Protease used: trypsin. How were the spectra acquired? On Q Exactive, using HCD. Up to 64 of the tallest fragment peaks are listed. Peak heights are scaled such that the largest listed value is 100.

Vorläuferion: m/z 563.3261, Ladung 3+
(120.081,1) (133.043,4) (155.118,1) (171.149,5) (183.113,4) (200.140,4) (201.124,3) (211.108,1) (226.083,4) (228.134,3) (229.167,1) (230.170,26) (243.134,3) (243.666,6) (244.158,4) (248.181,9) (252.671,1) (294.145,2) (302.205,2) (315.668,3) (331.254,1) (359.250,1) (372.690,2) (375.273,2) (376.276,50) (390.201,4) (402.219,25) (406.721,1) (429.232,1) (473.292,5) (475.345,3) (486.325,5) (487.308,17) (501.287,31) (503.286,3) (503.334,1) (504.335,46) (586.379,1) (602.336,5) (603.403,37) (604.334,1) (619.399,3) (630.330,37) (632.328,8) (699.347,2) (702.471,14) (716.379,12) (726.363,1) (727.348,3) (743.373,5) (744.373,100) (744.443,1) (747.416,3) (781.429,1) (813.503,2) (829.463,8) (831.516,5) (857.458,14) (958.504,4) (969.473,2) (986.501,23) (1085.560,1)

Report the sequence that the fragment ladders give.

For precursor m/z 563.3261 and charge 3+: neutral mass 1686.956 Da.

y series, read from the C-terminus, starting from water plus a proton (19.018):
y1 376.276: +357.258 = K(+229.16)
y2 504.335: +128.059 = Q
y3 603.403: +99.068 = V
y4 702.471: +99.068 = V
y5 831.516: +129.045 = E
Remainder from the last y ion to MH+: 856.45 = a stretch that the mass alone does not identify

The b series goes from the N-terminus, and its starting value is a proton (1.007):
b2 402.219: +401.212 = a gap that fits D + G, after taking off the terminal +229.16 (order open)
b3 501.287: +99.068 = V
b4 630.330: +129.043 = E
b5 744.373: +114.043 = N
b6 857.458: +113.085 = L/I
b7 986.501: +129.043 = E
b8 1085.560: +99.059 = V
Spacing between the final b ion and MH+ minus water: 584.39 = a stretch that the mass alone does not identify

Combined: [gap 401.212]VENLEVVQK(+229.16). These steps give only the mass of each gap. L = Leu or Ile.

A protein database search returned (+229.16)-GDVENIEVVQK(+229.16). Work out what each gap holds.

401.212 = (+229.16)-GD (calculated 401.211)
Total: 1686.956 Da calculated, 1686.956 Da from the precursor.

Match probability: 0.99
Peak assignments:
| m/z | ion |
|---|---|
| 376.28 | y1 |
| 504.34 | y2 |
| 252.67 | y2 2+ |
| 603.40 | y3 |
| 302.21 | y3 2+ |
| 702.47 | y4 |
| 831.52 | y5 |
| 402.22 | b2 |
| 501.29 | b3 |
| 630.33 | b4 |
| 744.37 | b5 |
| 857.46 | b6 |
| 986.50 | b7 |
| 1085.56 | b8 |
| 359.25 | y1-NH3 |
| 486.33 | y2-H2O |
| 487.31 | y2-NH3 |
| 244.16 | y2-NH3 2+ |
| 586.38 | y3-NH3 |
| 813.50 | y5-H2O |
| 726.36 | b5-H2O |
| 727.35 | b5-NH3 |
| 969.47 | b7-NH3 |
| 473.29 | a3 |
| 602.34 | a4 |
| 716.38 | a5 |
| 829.46 | a6 |
| 958.50 | a7 |
| 200.14 | int. NI-CO |
| 228.13 | int. NI |
| 243.13 | int. IE |
| 230.17 | whole tag |